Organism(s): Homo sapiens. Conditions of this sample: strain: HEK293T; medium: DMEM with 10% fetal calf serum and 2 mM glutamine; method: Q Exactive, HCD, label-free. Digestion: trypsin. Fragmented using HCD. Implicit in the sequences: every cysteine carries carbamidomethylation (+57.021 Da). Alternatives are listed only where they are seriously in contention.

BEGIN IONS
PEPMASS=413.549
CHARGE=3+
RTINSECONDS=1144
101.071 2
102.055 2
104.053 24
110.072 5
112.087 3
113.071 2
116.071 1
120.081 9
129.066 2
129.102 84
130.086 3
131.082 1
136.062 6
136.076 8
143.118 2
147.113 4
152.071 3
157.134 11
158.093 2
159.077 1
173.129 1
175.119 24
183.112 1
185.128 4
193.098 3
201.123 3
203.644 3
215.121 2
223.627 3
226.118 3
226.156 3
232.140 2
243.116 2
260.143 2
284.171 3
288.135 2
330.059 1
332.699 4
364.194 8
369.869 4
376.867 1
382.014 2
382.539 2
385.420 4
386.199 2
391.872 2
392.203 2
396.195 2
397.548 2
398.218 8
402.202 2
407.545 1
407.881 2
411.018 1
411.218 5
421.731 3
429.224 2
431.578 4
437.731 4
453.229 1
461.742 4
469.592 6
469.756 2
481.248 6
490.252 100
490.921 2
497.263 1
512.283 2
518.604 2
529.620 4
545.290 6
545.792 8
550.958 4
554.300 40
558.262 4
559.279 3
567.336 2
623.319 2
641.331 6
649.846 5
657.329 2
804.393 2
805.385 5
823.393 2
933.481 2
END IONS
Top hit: MKGTFVERDR
Confidence: almost certain
Formula: C52H87N17O16S; Intensity explained: 49%; Source protein: U1 small nuclear ribonucleoprotein A (SNRPA, P09012)
Matched peaks: y1 +R at 175.119; y3++ +RD at 223.627; y6++ +FVE at 411.218; y7++ +T at 461.742; y8++ +G at 490.252; y9++ +K at 554.300; y9+++ at 369.869; b2 +MK at 260.143; y1-NH3 at 158.093; y3-NH3 at 429.224; y4-NH3 at 558.262; y5-NH3 at 657.329; y6-NH3 at 804.393; y7-NH3++ at 453.229; y8-H2O++ at 481.248; y9-H2O++ at 545.290; y9-NH3++ at 545.792; b2-NH3 at 243.116; parent-H2O+++ at 407.545; int. GT-CO at 131.082; int. GT at 159.077; imm(E) at 102.055; imm(M) at 104.053; imm(R-NH3) at 112.087; imm(F) at 120.081